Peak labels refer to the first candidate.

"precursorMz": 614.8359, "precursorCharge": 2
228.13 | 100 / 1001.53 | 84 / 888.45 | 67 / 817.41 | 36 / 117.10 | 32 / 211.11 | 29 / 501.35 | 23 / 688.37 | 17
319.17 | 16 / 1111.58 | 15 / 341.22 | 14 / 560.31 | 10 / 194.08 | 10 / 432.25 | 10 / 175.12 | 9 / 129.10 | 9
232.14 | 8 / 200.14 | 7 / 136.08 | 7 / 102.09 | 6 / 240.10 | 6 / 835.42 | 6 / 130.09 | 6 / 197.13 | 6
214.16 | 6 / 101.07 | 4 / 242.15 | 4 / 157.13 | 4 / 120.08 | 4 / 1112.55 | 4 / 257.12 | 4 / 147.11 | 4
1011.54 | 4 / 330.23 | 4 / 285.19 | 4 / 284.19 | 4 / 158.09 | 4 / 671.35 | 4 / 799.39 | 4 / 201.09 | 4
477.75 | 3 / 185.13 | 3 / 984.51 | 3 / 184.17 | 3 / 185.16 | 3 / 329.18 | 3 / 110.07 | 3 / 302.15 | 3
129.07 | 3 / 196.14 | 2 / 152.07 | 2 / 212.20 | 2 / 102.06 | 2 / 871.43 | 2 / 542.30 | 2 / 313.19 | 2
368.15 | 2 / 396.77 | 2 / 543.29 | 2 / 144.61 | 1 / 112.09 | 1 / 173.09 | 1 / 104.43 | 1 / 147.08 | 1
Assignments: y1 = 175.12, y2 = 232.14, y3 = 319.17, y4 = 432.25, y5 = 560.31, y6 = 688.37, y7 = 817.41, y8 = 888.45, y9 = 1001.53, b2 = 228.13, b3 = 341.22, y1-NH3 = 158.09, y3-NH3 = 302.15, y5-H2O = 542.30, y5-NH3 = 543.29, y6-NH3 = 671.35, y9-NH3 = 984.51, y10-H2O = 1111.58, b2-NH3 = 211.11, a2 = 200.14, internal LA-CO = 157.13, internal AE-CO = 173.09, internal LA = 185.13, internal AE = 201.09, internal QL-CO = 214.16, internal QL = 242.15, internal QQ = 257.12, internal QLA = 313.19, internal QLS = 329.18, immonium Q = 101.07, immonium E = 102.06, immonium R-NH3 = 112.09
Assignment: VQLAEQQLSGR (high, 99%)
Modified residues: none
Formula: C51H89N17O18
Calculated monoisotopic mass: 1227.6571 Da
Precursor mass error: +0.1 ppm
Explained intensity: 73%
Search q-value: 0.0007
Measured neutral mass: 1227.657 Da
Residues the ladder does not order: V1-Q2

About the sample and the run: Proteins were digested with trypsin. For these measurements the instrument was Q Exactive. Peaks come from MaxQuant's processed lists, in which most multiply charged fragments are given as 1+.